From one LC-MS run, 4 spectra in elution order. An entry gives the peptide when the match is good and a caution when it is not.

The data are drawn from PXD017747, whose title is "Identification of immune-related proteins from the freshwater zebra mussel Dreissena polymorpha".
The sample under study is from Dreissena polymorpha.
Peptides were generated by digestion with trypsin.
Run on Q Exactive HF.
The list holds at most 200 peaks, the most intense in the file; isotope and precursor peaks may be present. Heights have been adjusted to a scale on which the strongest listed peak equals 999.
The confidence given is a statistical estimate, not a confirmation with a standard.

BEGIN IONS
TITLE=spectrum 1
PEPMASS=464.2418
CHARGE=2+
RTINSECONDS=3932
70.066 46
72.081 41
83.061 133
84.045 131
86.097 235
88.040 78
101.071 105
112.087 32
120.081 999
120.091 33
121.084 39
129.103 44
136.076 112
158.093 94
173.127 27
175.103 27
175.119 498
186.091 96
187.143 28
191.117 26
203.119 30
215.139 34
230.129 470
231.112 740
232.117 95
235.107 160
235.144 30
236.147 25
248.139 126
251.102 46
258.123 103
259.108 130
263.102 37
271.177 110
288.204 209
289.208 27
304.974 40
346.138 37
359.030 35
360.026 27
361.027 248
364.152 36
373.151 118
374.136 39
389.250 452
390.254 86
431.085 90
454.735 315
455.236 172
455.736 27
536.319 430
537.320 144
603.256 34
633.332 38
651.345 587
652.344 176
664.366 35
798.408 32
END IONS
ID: QFDFTLR with an M+1 precursor, 99%
Elemental formula: C43H63N11O12
Bonds covered: 6 of 6
Protein: NADP-dependent oxidoreductase domain-containing protein (DPMN_014309, A0A9D4S3C2)
Location: 4-10
Measured neutral mass: 926.469 Da (M+1 peak)
Fragment annotation:
immonium Q-17 84.05
immonium L/I 86.10
immonium D 88.04
a1 101.07
immonium R-17 112.09
immonium F 120.08
immonium F M+1 121.08
y1-17 158.09
y1 175.12
internal TL-28 187.14
internal TL 215.14
internal FD-28 235.11
a2 248.14
b2-18 258.12
b2-17 259.11
internal FD 263.10
y2-17 271.18
y2 288.20
y2 M+1 289.21
internal DFT-18 346.14
internal DFT 364.15
b3-18 373.15
b3-17 374.14
y3 389.25
y3 M+1 390.25
precursor-18^2 454.74
precursor-18^2 M+1 455.24
precursor-18^2 M+2 455.74
y4 536.32
y4 M+1 537.32
y5-18 633.33
y5 651.35
y5 M+1 652.34
y6 798.41

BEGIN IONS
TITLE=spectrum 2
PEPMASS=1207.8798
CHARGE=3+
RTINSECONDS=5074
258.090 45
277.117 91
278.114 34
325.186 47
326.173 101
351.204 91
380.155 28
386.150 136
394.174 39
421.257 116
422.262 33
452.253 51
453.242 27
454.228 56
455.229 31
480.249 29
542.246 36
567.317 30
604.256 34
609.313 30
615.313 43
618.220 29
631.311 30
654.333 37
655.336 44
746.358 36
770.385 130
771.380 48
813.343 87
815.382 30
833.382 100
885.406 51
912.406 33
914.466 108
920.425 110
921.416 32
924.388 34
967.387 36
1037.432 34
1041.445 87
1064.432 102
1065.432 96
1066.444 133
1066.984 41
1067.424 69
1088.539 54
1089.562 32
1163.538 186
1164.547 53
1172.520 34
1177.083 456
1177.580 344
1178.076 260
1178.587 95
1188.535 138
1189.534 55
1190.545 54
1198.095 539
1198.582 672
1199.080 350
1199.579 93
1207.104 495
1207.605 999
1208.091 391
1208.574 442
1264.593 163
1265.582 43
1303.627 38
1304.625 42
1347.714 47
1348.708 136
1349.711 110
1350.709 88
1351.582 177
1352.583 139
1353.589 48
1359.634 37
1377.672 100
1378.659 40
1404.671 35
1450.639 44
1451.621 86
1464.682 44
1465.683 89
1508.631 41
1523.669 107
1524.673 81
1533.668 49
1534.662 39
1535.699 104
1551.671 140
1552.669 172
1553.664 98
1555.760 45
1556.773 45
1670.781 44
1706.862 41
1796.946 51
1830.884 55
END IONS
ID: EMEQGTRFENEVTPC[Carbamidomethyl]QFALYFEVSDMTMTK with an M+3 precursor, 85%; else other, 15%
Elemental formula: C156H236N38O53S4
Bonds covered: 10 of 29
Protein: adenylate kinase (DPMN_152544, A0A9D4FHM8)
Location: 113-142
Measured neutral mass: 3620.618 Da (M+3 peak)
Fragment annotation:
y4 480.25
y7 813.34
y14-17^2 833.38
y8 912.41
y9 1041.45
y10 1188.54
y10 M+1 1189.53
y10 M+2 1190.55
b11 1351.58
b11 M+1 1352.58
b11 M+2 1353.59
b12 1450.64
y12 1464.68
y12 M+1 1465.68
a13 1523.67
a13 M+1 1524.67
b13-18 1533.67
b13-18 M+1 1534.66
y13 1535.70
b13 1551.67
b13 M+1 1552.67
b13 M+2 1553.66
y28-18^2 1670.78

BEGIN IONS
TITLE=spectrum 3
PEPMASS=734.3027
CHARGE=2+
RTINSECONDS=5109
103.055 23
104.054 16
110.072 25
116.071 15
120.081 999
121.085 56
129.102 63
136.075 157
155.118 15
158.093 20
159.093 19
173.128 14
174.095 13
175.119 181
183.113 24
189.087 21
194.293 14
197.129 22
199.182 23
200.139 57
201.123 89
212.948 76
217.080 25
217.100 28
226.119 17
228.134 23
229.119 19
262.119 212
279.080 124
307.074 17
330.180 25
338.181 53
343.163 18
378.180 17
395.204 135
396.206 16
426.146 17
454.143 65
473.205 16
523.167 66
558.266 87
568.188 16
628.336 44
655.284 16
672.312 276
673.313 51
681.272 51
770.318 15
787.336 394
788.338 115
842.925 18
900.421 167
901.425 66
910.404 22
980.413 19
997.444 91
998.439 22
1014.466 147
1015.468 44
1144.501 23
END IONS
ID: C[Pyro-carbamidomethyl]YFNLDNYGYR, 75%; else other, 25%
Measured neutral mass: 1466.591 Da
Fragment annotation:
immonium F 120.08
immonium F M+1 121.09
immonium Y 136.08
y1-17 158.09
y1 175.12
internal NL-28 200.14
internal LD-28 201.12
internal NL 228.13
internal LD 229.12
internal FN 262.12
a2 279.08
b2 307.07
y2 338.18
internal NLD 343.16
y3-17 378.18
y3 395.20
y3 M+1 396.21
a3 426.15
b3 454.14
y4 558.27
b4 568.19
y5-17 655.28
y5 672.31
y5 M+1 673.31
b5 681.27
y6-17 770.32
y6 787.34
y6 M+1 788.34
y7 900.42
y7 M+1 901.43
y8-17 997.44
y8-17 M+1 998.44
y8 1014.47
y8 M+1 1015.47
y9-17 1144.50

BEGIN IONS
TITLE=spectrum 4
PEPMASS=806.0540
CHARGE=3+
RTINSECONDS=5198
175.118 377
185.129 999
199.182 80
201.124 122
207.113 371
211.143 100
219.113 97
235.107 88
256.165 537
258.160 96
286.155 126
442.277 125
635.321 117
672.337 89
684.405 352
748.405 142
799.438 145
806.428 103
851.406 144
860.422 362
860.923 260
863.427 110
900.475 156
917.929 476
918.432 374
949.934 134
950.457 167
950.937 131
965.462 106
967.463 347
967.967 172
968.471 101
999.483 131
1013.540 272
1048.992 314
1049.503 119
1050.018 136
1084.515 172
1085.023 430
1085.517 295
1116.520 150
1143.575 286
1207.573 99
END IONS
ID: ALAYVDTLQPDGWTDIEM[Oxidation]ALR + a sodium ion in place of a proton (+21.982 Da) (site open), 40%; else other, 60%
Measured neutral mass: 2415.140 Da
Fragment annotation:
y1 175.12
b2 185.13
b3 256.17
y4-64 442.28
y5 635.32
y6-64 684.41
y6 748.41
y7 863.43
y8-64 900.48
y16-64^2 917.93
y16-64^2 M+1 918.43
y16^2 949.93
y17-64^2 967.46
y17-64^2 M+1 967.97
y17-64^2 M+2 968.47
y17^2 999.48
y19-64^2 1084.52
y19-64^2 M+1 1085.02
y19-64^2 M+2 1085.52
y19^2 1116.52
y10-64 1143.58
y10 1207.57